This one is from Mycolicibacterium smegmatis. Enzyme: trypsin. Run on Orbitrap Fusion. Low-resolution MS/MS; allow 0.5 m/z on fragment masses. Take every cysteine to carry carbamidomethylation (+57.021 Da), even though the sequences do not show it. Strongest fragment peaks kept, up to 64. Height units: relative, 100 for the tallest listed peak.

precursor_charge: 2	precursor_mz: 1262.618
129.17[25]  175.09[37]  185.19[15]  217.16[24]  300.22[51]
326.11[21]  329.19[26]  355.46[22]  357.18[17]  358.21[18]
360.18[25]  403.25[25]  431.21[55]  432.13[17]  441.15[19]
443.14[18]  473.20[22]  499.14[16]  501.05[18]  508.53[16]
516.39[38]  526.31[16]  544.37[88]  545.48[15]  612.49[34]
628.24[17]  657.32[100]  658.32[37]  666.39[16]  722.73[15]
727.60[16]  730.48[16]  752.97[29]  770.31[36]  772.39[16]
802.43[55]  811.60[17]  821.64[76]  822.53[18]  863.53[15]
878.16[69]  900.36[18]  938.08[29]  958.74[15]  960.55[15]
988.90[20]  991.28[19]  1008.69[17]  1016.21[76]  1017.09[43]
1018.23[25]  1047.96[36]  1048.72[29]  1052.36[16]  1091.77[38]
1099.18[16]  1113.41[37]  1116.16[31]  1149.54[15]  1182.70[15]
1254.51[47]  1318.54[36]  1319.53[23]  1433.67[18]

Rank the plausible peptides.
ALDMLLILHADHEQNCSTSTVR
Confidence: confident, 99%

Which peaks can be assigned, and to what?
175.09: y1, 1052.36: y9, 1318.54: y11, 1433.67: y12, 752.97: y13++, 821.64: y14++, 878.16: y15++, 991.28: y17++, 1047.96: y18++, 1113.41: y19++, 185.19: b2, 300.22: b3, 431.21: b4, 544.37: b5, 657.32: b6, 770.31: b7, 1091.77: b10, 938.08: b16++, 357.18: y3-H2O, 358.21: y3-NH3, 526.31: b5-H2O, 403.25: a4, 1254.51: parent-NH3++, 432.13: b4 isotope, 545.48: b5 isotope, 658.32: b6 isotope, 1319.53: y11 isotope

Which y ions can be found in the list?
y1, y9, y11, y12, y13, y14, y15, y17, y18 and y19.